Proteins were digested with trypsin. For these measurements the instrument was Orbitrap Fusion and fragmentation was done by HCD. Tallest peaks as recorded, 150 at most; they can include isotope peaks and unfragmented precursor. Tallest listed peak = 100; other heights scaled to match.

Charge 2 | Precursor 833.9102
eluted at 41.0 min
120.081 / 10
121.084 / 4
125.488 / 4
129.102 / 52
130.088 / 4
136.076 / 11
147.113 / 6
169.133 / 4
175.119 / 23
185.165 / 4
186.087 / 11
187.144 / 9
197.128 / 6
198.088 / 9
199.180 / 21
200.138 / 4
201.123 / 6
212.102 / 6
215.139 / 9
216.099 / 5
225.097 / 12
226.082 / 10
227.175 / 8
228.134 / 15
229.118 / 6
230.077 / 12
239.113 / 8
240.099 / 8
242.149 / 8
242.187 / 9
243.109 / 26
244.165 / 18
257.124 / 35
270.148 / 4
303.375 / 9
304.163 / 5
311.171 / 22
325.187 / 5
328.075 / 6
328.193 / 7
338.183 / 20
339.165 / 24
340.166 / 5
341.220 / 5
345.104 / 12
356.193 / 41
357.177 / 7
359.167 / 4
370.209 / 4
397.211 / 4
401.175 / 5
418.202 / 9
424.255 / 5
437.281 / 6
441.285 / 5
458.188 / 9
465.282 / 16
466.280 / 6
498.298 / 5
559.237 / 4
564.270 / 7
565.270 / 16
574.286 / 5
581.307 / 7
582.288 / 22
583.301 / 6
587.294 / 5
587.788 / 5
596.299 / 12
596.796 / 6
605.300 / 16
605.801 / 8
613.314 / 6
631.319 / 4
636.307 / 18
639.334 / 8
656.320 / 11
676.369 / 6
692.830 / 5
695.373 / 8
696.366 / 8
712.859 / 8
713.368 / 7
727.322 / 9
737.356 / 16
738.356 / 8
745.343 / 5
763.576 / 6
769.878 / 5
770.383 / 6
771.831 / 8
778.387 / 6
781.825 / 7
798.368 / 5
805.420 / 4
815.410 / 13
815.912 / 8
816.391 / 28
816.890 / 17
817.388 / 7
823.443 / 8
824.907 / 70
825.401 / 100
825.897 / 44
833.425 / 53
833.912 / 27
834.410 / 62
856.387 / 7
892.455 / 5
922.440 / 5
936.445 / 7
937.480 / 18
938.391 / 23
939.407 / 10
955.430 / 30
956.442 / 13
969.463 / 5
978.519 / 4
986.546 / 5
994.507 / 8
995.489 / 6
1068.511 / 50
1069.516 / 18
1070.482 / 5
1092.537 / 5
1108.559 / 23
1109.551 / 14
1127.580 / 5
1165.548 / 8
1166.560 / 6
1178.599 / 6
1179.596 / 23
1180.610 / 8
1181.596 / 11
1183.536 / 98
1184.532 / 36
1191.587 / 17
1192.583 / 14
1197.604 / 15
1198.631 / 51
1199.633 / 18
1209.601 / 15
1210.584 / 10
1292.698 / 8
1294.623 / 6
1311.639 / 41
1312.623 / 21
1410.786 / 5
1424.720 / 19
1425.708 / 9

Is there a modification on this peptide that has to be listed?
Yes, namely dioxidation on W7.

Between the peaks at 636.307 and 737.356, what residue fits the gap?
A gap of 101.049 fits threonine (T), residue mass 101.048.

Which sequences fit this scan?
#1 QNLKDLW[+31.9898]TAFNER (prob. 90%)

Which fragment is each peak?
175.119 [y1+ +R] | 304.163 [y2+ +E] | 418.202 [y3+ +N] | 565.270 [y4+ +F] | 636.307 [y5+ +A] | 737.356 [y6+ +T] | 955.430 [y7+ +W[+31.9898]] | 1068.511 [y8+ +L] | 1183.536 [y9+ +D] | 1311.639 [y10+ +K] | 656.320 [y10++] | 1424.720 [y11+ +L] | 712.859 [y11++] | 769.878 [y12++ +N] | 243.109 [b2+ +QN] | 356.193 [b3+ +L] | 401.175 [y3-NH3+] | 938.391 [y7-NH3+] | 225.097 [b2-H2O+] | 226.082 [b2-NH3+] | 338.183 [b3-H2O+] | 339.165 [b3-NH3+] | 581.307 [b5-H2O+] | 582.288 [b5-NH3+] | 695.373 [b6-NH3+] | 328.193 [a3+] | 824.907 [precursor-H2O++] | 825.401 [precursor-NH3++] | 833.912 [precursor++] | 200.138 [int NL-CO] | 201.123 [int DL-CO] | 228.134 [int NL] | 229.118 [int DL] | 242.187 [int LK] | 120.081 [Imm-F] | 340.166 [b3-NH3+ M+1] | 738.356 [y6+ M+1] | 770.383 [y12++ M+1] | 825.897 [precursor-NH3++ M+1] | 1069.516 [y8+ M+1] | 1184.532 [y9+ M+1]

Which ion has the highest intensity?
m/z 825.401 is assigned as precursor-NH3++, that is, the whole peptide after loss of ammonia.

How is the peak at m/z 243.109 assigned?
For m/z 243.109, the assignment is b2+: the first 2 residues (QN), charge 1+.

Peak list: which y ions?
y1, y2, y3, y4, y5, y6, y7, y8, y9, y10, y11 and y12.